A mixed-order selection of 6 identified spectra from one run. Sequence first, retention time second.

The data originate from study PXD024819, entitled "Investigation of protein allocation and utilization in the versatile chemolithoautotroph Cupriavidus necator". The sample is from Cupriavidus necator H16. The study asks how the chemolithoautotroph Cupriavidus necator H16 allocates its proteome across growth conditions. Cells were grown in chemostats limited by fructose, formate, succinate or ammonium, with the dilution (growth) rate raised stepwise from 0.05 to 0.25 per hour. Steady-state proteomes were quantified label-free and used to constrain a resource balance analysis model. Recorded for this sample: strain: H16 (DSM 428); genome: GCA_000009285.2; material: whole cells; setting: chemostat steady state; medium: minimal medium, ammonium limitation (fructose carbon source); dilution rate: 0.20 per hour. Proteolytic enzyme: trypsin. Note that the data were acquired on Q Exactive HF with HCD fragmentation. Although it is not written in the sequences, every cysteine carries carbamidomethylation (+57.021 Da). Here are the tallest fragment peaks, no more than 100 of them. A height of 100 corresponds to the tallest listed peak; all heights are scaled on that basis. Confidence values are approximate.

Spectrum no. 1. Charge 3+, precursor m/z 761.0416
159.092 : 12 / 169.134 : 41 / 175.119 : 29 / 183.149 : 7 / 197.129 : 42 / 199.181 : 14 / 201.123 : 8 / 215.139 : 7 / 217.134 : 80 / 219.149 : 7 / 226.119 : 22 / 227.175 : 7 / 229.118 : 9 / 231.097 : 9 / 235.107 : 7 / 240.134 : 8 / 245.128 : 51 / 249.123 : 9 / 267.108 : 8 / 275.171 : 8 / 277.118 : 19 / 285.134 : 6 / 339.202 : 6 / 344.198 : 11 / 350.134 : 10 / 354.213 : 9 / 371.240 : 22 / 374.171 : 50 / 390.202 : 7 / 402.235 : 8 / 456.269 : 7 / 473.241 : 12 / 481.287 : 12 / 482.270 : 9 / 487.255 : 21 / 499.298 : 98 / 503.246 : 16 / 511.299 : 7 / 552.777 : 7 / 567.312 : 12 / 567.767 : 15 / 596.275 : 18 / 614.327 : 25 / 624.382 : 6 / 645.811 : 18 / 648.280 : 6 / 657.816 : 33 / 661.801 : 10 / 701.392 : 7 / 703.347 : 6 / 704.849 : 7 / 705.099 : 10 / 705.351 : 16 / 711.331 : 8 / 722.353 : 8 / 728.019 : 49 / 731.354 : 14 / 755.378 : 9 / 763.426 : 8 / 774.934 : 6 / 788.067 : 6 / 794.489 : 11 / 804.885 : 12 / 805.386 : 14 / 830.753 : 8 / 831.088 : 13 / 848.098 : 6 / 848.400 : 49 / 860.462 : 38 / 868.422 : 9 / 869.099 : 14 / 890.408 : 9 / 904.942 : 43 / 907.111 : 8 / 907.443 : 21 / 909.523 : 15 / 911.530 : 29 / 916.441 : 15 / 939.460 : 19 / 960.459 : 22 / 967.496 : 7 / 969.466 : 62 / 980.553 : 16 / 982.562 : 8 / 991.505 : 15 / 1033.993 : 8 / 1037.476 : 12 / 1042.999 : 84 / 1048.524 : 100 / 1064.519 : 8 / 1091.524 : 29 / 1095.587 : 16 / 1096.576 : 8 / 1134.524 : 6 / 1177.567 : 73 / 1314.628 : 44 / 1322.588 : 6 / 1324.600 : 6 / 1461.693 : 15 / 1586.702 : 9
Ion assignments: y1 = 175.119, y3 = 371.240, y4 = 499.298, y5 = 614.327, y7 = 860.462, y8 = 991.505, y9 = 1048.524, y10 = 1177.567, y11 = 1314.628, y11++ = 657.816, y12 = 1461.693, y12++ = 731.354, y13++ = 804.885, y14++ = 848.400, y15++ = 904.942, y16++ = 969.466, y17++ = 1042.999, y18++ = 1091.524, y18+++ = 728.019, b2 = 197.129, b3 = 344.198, b4 = 473.241, b8 = 967.496, b9++ = 552.777, b11++ = 645.811, b12++ = 711.331, y3-NH3 = 354.213, y4-H2O = 481.287, y4-NH3 = 482.270, y8-H2O++ = 487.255, y16-H2O++ = 960.459, y17-H2O++ = 1033.993, a2 = 169.134, int(LS) = 201.123, int(PF-CO) = 217.134, int(QP) = 226.119, int(SF) = 235.107, int(PF) = 245.128, int(FE-CO) = 249.123, int(HE) = 267.108, int(FE) = 277.118, int(FH) = 285.134, int(PFE) = 374.171, int(FEL) = 390.202, y13++ iso1 = 805.386
Candidates:
* VPFELSFFHEGMVFDQPVR	secure, 99%
Elution time: 60.5 minutes

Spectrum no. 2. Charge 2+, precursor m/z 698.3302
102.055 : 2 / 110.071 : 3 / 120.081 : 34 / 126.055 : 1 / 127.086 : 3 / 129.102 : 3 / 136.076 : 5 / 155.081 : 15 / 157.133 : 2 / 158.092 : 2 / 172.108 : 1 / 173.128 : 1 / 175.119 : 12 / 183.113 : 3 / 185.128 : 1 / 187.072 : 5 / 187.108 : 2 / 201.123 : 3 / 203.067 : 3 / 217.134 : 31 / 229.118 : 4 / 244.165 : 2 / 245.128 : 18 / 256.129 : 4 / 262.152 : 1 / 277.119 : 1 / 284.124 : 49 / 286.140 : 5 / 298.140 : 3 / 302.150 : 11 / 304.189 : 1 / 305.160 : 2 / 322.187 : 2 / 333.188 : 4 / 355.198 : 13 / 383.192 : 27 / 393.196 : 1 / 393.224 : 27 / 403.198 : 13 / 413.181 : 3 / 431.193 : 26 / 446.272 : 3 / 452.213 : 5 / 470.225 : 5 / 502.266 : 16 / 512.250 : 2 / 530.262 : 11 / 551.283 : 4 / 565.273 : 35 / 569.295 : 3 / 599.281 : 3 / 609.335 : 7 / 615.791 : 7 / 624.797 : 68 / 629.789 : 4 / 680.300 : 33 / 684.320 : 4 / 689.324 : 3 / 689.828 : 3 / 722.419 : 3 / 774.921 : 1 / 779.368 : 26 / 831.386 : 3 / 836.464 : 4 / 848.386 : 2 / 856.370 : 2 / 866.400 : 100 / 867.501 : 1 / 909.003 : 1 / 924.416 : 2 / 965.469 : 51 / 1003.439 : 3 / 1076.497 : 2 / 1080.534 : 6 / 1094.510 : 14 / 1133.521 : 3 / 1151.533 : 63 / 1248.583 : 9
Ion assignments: y1 = 175.119, y2 = 322.187, y3 = 393.224, y5 = 565.273, y6 = 680.300, y7 = 779.368, y8 = 866.400, y9 = 965.469, y10 = 1094.510, y11 = 1151.533, y12 = 1248.583, y12++ = 624.797, b2 = 245.128, b3 = 302.150, b4 = 431.193, b5 = 530.262, b8 = 831.386, b10 = 1003.439, y1-NH3 = 158.092, y2-NH3 = 305.160, y8-H2O = 848.386, y10-H2O = 1076.497, y11-H2O = 1133.521, y12-H2O++ = 615.791, b4-H2O = 413.181, b5-H2O = 512.250, b6-H2O = 599.281, a2 = 217.134, a4 = 403.198, a5 = 502.266, p-H2O++ = 689.324, int(PG-CO) = 127.086, int(PG) = 155.081, int(GE) = 187.072, int(VS) = 187.108, int(EV-CO) = 201.123, int(EV) = 229.118, int(PGE) = 284.124, int(GEV) = 286.140, int(PGEV) = 383.192, int(PGEVS) = 470.225, int(PGEVSV) = 569.295, imm. E = 102.055, imm. F = 120.081, p-H2O++ iso1 = 689.828
Candidates:
* FPGEVSVDGDAFR	secure, 99%
Elution time: 43.9 minutes

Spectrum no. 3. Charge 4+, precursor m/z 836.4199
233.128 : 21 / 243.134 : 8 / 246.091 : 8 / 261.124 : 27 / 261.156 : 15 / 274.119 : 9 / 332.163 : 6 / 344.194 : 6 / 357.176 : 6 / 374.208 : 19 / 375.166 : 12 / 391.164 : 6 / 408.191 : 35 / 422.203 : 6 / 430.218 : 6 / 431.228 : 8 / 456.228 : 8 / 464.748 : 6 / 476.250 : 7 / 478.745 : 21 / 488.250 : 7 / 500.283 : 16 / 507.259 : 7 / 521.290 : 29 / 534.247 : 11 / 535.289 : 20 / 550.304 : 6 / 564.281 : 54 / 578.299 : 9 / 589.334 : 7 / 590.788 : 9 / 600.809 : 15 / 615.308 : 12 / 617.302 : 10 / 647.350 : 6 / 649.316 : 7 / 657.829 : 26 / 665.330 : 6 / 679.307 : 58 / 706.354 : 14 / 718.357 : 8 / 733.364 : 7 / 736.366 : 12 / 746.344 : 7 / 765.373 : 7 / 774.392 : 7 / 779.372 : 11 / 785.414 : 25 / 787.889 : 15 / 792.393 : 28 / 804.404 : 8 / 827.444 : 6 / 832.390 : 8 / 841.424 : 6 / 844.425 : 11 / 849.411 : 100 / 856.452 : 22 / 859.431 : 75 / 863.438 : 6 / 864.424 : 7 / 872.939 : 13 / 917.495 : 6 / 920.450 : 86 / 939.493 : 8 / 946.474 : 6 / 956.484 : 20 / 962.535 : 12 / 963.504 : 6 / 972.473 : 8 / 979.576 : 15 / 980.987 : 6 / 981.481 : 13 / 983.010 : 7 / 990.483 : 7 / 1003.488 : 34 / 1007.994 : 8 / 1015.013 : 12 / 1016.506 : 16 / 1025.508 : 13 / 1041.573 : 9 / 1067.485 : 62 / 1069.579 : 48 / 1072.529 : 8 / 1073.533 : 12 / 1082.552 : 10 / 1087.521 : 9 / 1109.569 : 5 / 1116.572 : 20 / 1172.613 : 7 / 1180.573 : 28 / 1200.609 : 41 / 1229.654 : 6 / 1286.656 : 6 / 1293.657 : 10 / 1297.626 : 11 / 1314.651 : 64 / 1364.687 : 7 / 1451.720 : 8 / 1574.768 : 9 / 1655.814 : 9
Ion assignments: y2 = 261.156, y3 = 408.191, y4 = 507.259, y5 = 564.281, y6 = 679.307, y7 = 792.393, y8 = 849.411, y9 = 920.450, y10 = 1067.485, y10++ = 534.247, y11 = 1180.573, y11++ = 590.788, y12 = 1293.657, y13 = 1364.687, y14 = 1451.720, y16 = 1655.814, y19++ = 1015.013, b2 = 243.134, b4 = 500.283, b5 = 647.350, b7 = 859.431, b7++ = 430.218, b8 = 956.484, b8++ = 478.745, b9++ = 535.289, b10 = 1200.609, b10++ = 600.809, b11 = 1314.651, b11++ = 657.829, b12++ = 706.354, b13 = 1574.768, b13++ = 787.889, b14++ = 844.425, b15++ = 872.939, b16++ = 946.474, b18++ = 1025.508, y3-CH4SO = 344.194, y3-NH3 = 391.164, y6-CH4SO = 615.308, y8-CH4SO = 785.414, y8-NH3 = 832.390, y9-CH4SO = 856.452, y10-CH4SO = 1003.488, y11-CH4SO = 1116.572, y12-CH4SO = 1229.654, y19-CH4SO++ = 983.010, b7-H2O = 841.424, b11-NH3 = 1297.626, b11-NH3++ = 649.316, b13-NH3++ = 779.372, b15-NH3++ = 864.424, b17-H2O++ = 980.987, b17-NH3++ = 981.481, b18-H2O++ = 1016.506, b19-NH3++ = 1073.533, a10 = 1172.613, a11 = 1286.656, int(PY-CO) = 233.128, int(MN) = 246.091, int(PY) = 261.124, int(LM[Oxidation]A) = 332.163, int(AGLD) = 357.176, int(PYL) = 374.208, int(NPY) = 375.166, int(PYLG) = 431.228, int(PLMN) = 456.228, int(NPYL) = 488.250, int(PYLGF) = 578.299, int(PYLGFS) = 665.330
Candidates:
* IETRFPDPLMNPYLGFSALLM[Oxidation]AGLDGVM[Oxidation]NK	secure, 99%
Elution time: 75.7 minutes

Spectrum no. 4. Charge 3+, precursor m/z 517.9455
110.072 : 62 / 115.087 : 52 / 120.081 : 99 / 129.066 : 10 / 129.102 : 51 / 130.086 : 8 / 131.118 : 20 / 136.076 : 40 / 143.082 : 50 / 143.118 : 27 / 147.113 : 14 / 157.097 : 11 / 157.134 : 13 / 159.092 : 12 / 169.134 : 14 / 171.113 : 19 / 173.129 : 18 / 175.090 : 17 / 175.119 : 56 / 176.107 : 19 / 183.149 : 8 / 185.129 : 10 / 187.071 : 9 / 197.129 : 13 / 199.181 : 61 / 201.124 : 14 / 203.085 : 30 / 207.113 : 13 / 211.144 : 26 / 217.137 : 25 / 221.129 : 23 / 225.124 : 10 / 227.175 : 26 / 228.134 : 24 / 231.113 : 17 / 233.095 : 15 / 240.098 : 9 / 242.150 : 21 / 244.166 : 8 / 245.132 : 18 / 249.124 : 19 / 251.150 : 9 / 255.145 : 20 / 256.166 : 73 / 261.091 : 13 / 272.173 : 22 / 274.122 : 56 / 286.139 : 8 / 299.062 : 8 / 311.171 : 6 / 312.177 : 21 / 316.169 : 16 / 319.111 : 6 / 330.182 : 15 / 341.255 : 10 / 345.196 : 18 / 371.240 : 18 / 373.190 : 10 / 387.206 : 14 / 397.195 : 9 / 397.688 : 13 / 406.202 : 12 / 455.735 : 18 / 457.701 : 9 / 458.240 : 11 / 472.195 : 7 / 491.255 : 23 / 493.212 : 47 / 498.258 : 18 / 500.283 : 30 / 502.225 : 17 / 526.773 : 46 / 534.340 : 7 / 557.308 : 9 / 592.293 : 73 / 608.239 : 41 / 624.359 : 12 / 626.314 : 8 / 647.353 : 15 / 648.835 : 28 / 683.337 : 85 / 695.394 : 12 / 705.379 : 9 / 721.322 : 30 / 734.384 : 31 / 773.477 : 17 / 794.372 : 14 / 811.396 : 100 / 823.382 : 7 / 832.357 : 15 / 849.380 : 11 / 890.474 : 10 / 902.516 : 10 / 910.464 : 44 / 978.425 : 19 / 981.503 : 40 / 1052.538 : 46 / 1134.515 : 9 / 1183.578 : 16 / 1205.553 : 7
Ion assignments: y1 = 175.119, y2 = 312.177, y3 = 498.258, y4 = 626.314, y5 = 683.337, y6 = 811.396, y6++ = 406.202, y7 = 910.464, y7++ = 455.735, y8 = 981.503, y8++ = 491.255, y9 = 1052.538, y9++ = 526.773, y10 = 1183.578, y10++ = 592.293, y11++ = 648.835, y12++ = 705.379, b2 = 143.082, b3 = 256.166, y6-NH3 = 794.372, y6-NH3++ = 397.688, b7-H2O = 624.359, a2 = 115.087, int(AV-CO) = 143.118, int(AL-CO) = 157.134, int(AV) = 171.113, int(MA-CO) = 175.090, int(AL) = 185.129, int(LI-CO) = 199.181, int(MA) = 203.085, int(IM-CO) = 217.137, int(LI) = 227.175, int(VQ) = 228.134, int(AAV) = 242.150, int(IM) = 245.132, int(MAA) = 274.122, int(IMA) = 316.169, int(MAAV) = 373.190, int(IMAA) = 387.206, imm. H = 110.072, imm. W = 159.092
Candidates:
* AALIMAAVQGQWHR	secure, 99%
Elution time: 43.4 minutes

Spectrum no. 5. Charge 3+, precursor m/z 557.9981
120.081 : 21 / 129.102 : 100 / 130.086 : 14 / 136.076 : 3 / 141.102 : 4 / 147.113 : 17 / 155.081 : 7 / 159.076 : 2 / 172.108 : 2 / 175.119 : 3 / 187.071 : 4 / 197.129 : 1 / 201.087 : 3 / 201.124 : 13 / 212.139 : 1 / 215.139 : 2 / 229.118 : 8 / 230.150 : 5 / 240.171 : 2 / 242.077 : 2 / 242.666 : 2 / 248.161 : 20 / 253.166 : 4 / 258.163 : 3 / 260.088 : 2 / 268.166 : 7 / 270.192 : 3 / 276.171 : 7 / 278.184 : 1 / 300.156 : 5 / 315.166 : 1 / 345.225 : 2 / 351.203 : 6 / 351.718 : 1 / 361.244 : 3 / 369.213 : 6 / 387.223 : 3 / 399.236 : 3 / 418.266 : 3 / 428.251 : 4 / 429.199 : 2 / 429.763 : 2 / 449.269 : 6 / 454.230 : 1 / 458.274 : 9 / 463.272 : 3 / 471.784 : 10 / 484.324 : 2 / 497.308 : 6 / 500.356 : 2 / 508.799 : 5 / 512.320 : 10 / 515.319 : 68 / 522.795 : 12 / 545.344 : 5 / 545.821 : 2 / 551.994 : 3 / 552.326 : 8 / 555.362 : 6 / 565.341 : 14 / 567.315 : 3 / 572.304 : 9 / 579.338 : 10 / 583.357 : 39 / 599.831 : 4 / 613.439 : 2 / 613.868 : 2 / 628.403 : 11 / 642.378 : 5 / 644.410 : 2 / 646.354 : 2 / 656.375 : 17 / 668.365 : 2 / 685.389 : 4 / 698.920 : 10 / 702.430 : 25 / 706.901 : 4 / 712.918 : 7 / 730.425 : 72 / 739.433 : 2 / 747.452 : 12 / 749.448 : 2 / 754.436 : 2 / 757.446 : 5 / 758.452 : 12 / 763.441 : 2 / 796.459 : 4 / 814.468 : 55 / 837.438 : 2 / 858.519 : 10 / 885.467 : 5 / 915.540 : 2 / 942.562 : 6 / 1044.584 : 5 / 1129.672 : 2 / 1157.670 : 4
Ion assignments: y1 = 147.113, y2 = 248.161, y3 = 361.244, y4 = 418.266, y5 = 515.319, y5++ = 258.163, y6 = 628.403, y7 = 757.446, y8 = 814.468, y9 = 942.562, y9++ = 471.784, b2 = 270.192, b3 = 399.236, b4 = 512.320, b5 = 583.357, b6 = 730.425, b7 = 858.519, b7++ = 429.763, b8 = 915.540, b8++ = 458.274, b9 = 1044.584, b9++ = 522.795, b10 = 1157.670, b10++ = 579.338, b12++ = 656.375, b13++ = 712.918, b14++ = 763.441, y1-H2O = 129.102, y1-NH3 = 130.086, y2-H2O = 230.150, y4-NH3++ = 201.124, y5-H2O = 497.308, y7-H2O = 739.433, y8-H2O = 796.459, y9-NH3++ = 463.272, b2-NH3 = 253.166, b5-H2O = 565.341, b8-H2O++ = 449.269, b14-H2O++ = 754.436, a4 = 484.324, a5 = 555.362, a6 = 702.430, a10 = 1129.672, p-H2O+++ = 551.994, p-NH3+++ = 552.326, int(PG) = 155.081, int(GE-CO) = 159.076, int(GE) = 187.071, int(LT-H2O) = 197.129, int(LT) = 215.139, int(IPG) = 268.166, int(FK) = 276.171, int(GEI) = 300.156, int(KGE) = 315.166, int(PGLT) = 369.213, int(KGEI) = 428.251, imm. F = 120.081
Candidates:
* IREIAFKGEIPGLTK	secure, 99%
Elution time: 37.5 minutes

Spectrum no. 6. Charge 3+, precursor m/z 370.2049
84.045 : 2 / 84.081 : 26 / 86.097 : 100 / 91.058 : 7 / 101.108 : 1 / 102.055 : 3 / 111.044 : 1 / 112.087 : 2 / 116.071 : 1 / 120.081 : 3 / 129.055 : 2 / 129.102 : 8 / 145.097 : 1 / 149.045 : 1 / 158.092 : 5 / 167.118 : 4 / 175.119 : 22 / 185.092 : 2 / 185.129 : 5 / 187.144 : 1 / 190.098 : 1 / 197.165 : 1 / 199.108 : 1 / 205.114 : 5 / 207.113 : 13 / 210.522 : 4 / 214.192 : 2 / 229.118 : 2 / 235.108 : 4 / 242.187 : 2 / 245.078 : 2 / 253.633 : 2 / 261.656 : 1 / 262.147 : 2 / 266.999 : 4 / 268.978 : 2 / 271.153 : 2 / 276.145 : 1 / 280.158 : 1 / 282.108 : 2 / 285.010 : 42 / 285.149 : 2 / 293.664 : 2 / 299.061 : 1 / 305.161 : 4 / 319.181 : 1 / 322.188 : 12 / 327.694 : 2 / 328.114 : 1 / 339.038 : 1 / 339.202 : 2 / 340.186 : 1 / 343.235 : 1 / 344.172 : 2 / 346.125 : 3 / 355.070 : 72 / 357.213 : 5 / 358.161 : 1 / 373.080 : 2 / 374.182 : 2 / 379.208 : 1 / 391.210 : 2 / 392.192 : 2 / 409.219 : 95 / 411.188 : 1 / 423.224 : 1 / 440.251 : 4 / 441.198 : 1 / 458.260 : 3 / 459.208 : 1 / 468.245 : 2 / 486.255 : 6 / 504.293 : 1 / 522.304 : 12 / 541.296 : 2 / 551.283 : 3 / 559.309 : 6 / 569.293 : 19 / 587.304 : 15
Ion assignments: y1 = 175.119, y2 = 322.188, y3 = 409.219, y3++ = 205.114, y4 = 522.304, y4++ = 261.656, b2 = 242.187, b3 = 357.213, b4 = 486.255, b5 = 587.304, y1-NH3 = 158.092, y2-NH3 = 305.161, y3-H2O = 391.210, y3-NH3 = 392.192, y4-H2O = 504.293, b3-H2O = 339.202, b3-NH3 = 340.186, b4-H2O = 468.245, b5-H2O = 569.293, b5-H2O++ = 285.149, a1 = 101.108, a2 = 214.192, a4 = 458.260, a5 = 559.309, int(SF-CO) = 207.113, int(LD) = 229.118, int(SF) = 235.108, int(DE) = 245.078, int(DET-H2O) = 328.114, int(DET) = 346.125, int(LDE) = 358.161, int(LDET) = 459.208, imm. E-H2O = 84.045, imm. K-NH3 = 84.081, imm. L/I = 86.097, imm. E = 102.055, imm. R-NH3 = 112.087, imm. F = 120.081
Candidates:
* KLDETISFR	secure, 99%
Elution time: 30.3 minutes